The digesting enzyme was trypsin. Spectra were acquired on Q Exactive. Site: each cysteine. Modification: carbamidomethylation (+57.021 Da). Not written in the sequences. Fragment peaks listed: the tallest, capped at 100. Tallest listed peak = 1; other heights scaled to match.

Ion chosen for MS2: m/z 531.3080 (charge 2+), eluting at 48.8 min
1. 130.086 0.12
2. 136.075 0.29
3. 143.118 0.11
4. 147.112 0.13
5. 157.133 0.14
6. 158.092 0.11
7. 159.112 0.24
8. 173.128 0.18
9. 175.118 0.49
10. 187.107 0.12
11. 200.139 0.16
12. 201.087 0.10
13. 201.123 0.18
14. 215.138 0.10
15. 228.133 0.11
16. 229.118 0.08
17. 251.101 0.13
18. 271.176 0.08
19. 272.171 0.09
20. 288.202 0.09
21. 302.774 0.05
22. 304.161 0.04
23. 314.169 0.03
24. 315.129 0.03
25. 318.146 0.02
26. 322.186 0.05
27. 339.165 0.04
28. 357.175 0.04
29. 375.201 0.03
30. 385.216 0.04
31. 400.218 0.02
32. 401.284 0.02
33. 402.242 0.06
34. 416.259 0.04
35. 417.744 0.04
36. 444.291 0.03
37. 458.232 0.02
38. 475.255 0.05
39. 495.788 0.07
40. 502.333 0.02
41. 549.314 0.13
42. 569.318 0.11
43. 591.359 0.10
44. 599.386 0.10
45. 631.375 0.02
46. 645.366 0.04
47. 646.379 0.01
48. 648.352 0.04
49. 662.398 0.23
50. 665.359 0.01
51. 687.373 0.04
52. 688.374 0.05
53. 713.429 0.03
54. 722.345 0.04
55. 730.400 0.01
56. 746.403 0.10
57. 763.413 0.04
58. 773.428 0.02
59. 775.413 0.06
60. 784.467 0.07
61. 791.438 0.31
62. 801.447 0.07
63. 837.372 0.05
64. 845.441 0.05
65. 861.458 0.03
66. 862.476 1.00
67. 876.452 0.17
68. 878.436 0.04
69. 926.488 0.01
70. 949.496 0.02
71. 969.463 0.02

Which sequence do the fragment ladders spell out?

Taking the precursor at m/z 531.3080 with its charge of 2+, we get a neutral mass of 1060.601 Da.

y series, C-terminal end first, starting from the mass of water plus a proton (19.018):
y1 175.118: +156.100 = R
y2 288.202: +113.084 = L/I
y3 402.242: +114.040 = N
y4 549.314: +147.072 = F
y5 662.398: +113.084 = L/I
y6 791.438: +129.040 = E
y7 862.476: +71.038 = A
The gap from the last y ion to the whole peptide (MH+) is 199.13, which corresponds to a gap that may be A + K (this step gives no order)

The b ions, taken from the N-terminus, build up from a proton (1.007):
b2 200.139: +199.132 = a gap that may be A + K (this step gives no order)
b3 271.176: +71.037 = A
b4 400.218: +129.042 = E

These steps get as far as (199.132 Da)AELFNLR, leaving the gaps open. Each L may be isoleucine.

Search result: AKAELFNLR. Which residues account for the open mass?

199.132: AK, 199.132 by calculation
Whole peptide: calculated 1060.603 Da, measured 1060.601.

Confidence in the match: confident, 99%
Interpreted peaks:
158.092	y1-NH3
175.118	y1
200.139	b2
201.087	int. AE
228.133	int. NL
271.176	b3
288.202	y2
314.169	int. AEL
375.201	int. LFN
385.216	y3-NH3
400.218	b4
402.242	y3
495.788	y8(2+)
549.314	y4
645.366	y5-NH3
662.398	y5
773.428	y6-H2O
791.438	y6
862.476	y7